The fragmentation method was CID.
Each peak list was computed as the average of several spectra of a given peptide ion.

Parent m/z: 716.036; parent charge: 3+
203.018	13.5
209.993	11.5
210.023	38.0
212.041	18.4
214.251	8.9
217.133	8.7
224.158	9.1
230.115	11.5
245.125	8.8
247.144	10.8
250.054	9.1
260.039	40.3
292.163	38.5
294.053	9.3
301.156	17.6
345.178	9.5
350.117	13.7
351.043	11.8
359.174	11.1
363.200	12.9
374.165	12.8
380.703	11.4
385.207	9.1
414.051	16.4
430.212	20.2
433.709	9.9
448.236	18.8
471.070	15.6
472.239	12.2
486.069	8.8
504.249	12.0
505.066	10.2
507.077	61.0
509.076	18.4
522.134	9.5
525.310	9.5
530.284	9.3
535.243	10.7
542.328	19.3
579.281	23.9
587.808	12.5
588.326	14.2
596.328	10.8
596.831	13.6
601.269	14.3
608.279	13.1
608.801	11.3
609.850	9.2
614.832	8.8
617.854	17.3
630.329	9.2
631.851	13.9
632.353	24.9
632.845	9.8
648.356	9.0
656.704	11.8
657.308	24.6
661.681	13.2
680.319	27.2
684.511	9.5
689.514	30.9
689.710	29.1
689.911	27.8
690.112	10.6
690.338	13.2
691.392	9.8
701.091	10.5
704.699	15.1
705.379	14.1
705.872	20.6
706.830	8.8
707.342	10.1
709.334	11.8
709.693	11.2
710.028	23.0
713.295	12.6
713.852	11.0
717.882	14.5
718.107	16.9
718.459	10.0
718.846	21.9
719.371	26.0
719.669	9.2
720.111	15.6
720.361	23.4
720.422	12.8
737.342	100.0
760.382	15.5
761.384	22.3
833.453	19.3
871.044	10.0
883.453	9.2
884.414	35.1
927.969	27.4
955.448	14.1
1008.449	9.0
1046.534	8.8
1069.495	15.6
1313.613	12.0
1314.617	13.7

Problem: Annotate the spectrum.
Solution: y4 448.24; y5 579.28; y6 680.32; y7 737.34; y8 884.41; y9 955.45; y10 1069.50; y10^2+ 535.24; y12 1313.61; y12^2+ 657.31; y13^2+ 713.85; y17^2+ 927.97; y18^3+ 661.68; b2 292.16; b3 363.20; b10^2+ 596.33; b11^2+ 631.85; b12^2+ 705.38; y8-H2O^2+ 433.71; y16-H2O^2+ 883.45; b10-NH3^2+ 587.81; precursor-H2O^3+ 710.03; int AQT 301.16; int PFN 359.17; int PFNA 430.21; b10^2+ iso1 596.83; b12^2+ iso1 705.87; y12 iso1 1314.62

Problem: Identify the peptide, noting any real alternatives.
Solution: YKAQTKLPFNAFGTMAMAR [confident]